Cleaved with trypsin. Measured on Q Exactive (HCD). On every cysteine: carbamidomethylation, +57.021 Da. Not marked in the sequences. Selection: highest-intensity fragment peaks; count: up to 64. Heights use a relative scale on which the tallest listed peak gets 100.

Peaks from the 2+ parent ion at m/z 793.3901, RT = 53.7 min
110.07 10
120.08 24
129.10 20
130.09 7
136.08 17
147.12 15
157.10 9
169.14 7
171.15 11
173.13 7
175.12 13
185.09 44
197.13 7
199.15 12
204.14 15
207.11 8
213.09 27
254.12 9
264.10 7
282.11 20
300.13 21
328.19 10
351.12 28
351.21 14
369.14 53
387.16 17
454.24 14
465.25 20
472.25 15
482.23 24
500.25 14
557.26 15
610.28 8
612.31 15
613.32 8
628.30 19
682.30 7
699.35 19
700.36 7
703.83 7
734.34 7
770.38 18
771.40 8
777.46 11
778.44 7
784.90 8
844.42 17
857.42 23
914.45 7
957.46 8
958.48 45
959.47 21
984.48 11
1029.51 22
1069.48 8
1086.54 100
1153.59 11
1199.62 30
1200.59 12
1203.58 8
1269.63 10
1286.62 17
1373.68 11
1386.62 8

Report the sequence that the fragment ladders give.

Precursor m/z 793.3901, charge 2+, neutral mass 1584.766 Da.

Beginning at water plus a proton (19.018), read the y ions from the C-terminus:
y1 147.12: +128.10 = K
y2 204.14: +57.02 = G
y3 351.21: +147.07 = F
y4 465.25: +114.04 = N
y5 612.31: +147.06 = F
y6 699.35: +87.04 = S
y7 770.38: +71.03 = A
y8 857.42: +87.04 = S
y9 958.48: +101.06 = T
y10 1029.51: +71.03 = A
y11 1086.54: +57.03 = G
y12 1199.62: +113.08 = L/I
y14 1373.68: +174.06 = possibly S + S
Between the last y ion and the whole peptide (MH+): 212.09 = a gap that could be D + P

b ladder, starting at 1.007 for a proton, read from the N-terminus:
b2 213.09: +212.08 = a gap that could be D + P
b3 300.13: +87.04 = S
b4 387.16: +87.03 = S
b5 500.25: +113.09 = L/I
b6 557.26: +57.01 = G
b7 628.30: +71.04 = A

These steps get as far as (212.08 Da)SSLGATSASFNFGK, leaving the gaps open. Any L could be I.

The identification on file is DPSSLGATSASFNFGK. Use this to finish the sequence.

DP accounts for the 212.08 gap (calc. 212.080).
Peptide mass: 1584.742 Da (calculated).

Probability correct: 99%
Annotated peaks:
- y1, 147.12
- y2, 204.14
- y3, 351.21
- y4, 465.25
- y5, 612.31
- y6, 699.35
- y7, 770.38
- y8, 857.42
- y9, 958.48
- y10, 1029.51
- y11, 1086.54
- y12, 1199.62
- y13, 1286.62
- y14, 1373.68
- b2, 213.09
- b3, 300.13
- b4, 387.16
- b5, 500.25
- b6, 557.26
- b7, 628.30
- y1-H2O, 129.10
- y1-NH3, 130.09
- y11-NH3, 1069.48
- y13-NH3, 1269.63
- b3-H2O, 282.11
- b4-H2O, 369.14
- b5-H2O, 482.23
- b7-H2O, 610.28
- a2, 185.09
- a5, 472.25
- Imm-F, 120.08